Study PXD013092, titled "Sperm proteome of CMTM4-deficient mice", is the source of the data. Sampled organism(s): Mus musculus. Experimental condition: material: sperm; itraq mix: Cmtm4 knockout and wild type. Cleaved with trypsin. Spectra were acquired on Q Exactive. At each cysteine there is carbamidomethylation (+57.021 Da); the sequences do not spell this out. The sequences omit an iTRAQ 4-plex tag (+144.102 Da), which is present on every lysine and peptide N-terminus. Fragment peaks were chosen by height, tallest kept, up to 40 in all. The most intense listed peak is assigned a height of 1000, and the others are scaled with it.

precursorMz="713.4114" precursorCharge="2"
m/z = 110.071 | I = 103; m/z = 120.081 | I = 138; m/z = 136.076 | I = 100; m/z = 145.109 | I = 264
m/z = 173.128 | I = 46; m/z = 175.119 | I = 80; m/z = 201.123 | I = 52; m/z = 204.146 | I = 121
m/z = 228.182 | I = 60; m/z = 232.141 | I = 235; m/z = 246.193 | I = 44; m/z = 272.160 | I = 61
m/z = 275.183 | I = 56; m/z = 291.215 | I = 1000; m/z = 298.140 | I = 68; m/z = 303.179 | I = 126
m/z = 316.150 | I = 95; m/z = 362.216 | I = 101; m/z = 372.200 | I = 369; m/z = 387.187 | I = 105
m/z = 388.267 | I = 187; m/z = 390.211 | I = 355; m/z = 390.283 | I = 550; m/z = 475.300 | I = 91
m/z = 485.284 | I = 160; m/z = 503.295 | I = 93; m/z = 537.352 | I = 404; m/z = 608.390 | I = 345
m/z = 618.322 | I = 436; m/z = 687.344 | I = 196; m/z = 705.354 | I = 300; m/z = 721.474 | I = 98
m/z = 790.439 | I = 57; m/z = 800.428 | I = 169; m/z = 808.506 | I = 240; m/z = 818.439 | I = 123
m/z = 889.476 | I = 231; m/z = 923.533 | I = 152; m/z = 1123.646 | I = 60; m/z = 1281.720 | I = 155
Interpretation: SASIDSLAFVK
Match probability: 99%
Theoretical neutral mass: 1424.8119 Da; Precursor mass error: -2.5 ppm; Bonds covered: 10 of 10; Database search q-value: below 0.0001; Organism: Mus musculus; Observed mass: 1424.808 Da; Order not shown by the fragments: none
Peak identities:
- y1, 291.215
- y2, 390.283
- b5, 618.322
- y3, 537.352
- b3-H2O, 372.200
- b3, 390.211
- y4, 608.390
- b6, 705.354
- cleaved tag, 145.109
- y6, 808.506
- b1, 232.141
- b8, 889.476
- b6-H2O, 687.344
- b7-H2O, 800.428
- b4-H2O, 485.284
- y7, 923.533
- F immonium, 120.081
- b2, 303.179
- b7, 818.439
- a1, 204.146
- ASID internal, 387.187
- a3, 362.216
- y5, 721.474
- SID internal, 316.150
- b4, 503.295
- a4, 475.300
- SID-H2O internal, 298.140
- ASI internal, 272.160
- y9, 1123.646
- a7, 790.439
- a2, 275.183
- SI internal, 201.123
- SI-CO internal, 173.128